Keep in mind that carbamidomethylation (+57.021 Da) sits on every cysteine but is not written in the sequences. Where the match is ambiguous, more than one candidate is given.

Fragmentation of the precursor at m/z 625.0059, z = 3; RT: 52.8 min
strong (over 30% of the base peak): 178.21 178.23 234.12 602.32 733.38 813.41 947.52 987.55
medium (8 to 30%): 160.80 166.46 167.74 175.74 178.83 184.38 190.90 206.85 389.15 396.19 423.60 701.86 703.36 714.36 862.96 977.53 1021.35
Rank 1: DKVQAGDVITIDK(+114.04)ATGK
Chance of being right: 65%
Other possibilities: DKVQAGDVITIDKATGK(+114.04) (25%)
The doubt is over which residue is modified.
Marked peaks (best match): y(6) (733.38), y(8) (947.52), b(7) (714.36), b(8) (813.41)

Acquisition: The biological source of the sample is Homo sapiens. Experimental condition: strain: HEK293T; material: cells; genotype: mysterin wild type overexpression; extract: K-ε-GG ubiquitin remnant peptide enrichment. Enzyme: trypsin. Acquired on Orbitrap Fusion Lumos with HCD.